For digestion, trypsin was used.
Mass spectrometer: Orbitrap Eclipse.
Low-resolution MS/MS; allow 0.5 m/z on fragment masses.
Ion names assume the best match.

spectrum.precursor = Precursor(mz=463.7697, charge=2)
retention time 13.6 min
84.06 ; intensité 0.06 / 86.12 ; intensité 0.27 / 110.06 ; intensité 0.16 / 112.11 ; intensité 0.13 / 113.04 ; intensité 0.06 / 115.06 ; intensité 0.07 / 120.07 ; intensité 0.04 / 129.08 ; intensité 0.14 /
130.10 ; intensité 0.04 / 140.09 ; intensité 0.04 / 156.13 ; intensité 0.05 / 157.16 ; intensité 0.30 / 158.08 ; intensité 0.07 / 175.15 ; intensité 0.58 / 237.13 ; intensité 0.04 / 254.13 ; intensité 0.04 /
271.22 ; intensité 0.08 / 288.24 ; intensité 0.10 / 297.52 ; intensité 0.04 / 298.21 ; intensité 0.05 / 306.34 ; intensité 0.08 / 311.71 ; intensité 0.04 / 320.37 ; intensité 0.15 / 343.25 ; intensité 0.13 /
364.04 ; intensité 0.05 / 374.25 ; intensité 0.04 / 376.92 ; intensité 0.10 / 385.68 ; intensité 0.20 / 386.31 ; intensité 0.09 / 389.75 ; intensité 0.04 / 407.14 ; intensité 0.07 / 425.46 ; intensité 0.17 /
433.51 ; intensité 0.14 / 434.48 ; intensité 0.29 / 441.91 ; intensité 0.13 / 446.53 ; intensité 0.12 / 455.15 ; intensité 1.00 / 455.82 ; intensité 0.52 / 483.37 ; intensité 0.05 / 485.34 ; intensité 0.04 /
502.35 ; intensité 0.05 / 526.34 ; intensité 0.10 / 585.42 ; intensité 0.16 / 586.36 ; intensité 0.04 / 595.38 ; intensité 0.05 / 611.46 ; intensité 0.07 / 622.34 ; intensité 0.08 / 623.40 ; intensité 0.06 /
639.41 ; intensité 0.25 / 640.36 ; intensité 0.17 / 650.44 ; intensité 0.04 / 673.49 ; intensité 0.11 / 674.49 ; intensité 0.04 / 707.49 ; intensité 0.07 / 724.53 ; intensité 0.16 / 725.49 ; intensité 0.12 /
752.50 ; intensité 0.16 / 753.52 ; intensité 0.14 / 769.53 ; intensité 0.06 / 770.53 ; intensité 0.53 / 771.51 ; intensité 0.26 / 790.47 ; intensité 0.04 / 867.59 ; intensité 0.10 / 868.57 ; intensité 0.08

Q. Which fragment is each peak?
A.
* 175.15 = y1 +R
* 288.24 = y2 +I
* 425.46 = y3 +H
* 526.34 = y4 +T
* 673.49 = y5 +F
* 770.53 = y6 +P
* 254.13 = b2 +RP
* 502.35 = b4 +FT
* 639.41 = b5 +H
* 320.37 = b5 2+
* 752.50 = b6 +I
* 157.16 = y1-H2O
* 271.22 = y2-NH3
* 237.13 = b2-NH3
* 485.34 = b4-NH3
* 622.34 = b5-NH3
* 129.08 = a1
* 611.46 = a5
* 724.53 = a6
* 376.92 = b6 2+ or y6-H2O 2+
* 455.15 = precursor-H2O 2+
* 86.12 = immonium L/I
* 110.06 = immonium H
* 120.07 = immonium F
* 674.49 = y5 isotope
* 771.51 = y6 isotope

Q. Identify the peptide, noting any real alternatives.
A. RPFTHIR
P(correct): 0.99

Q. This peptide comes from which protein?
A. RNA helicase-1 (TGME49_210370, A0A125YV61), residues 100 to 106.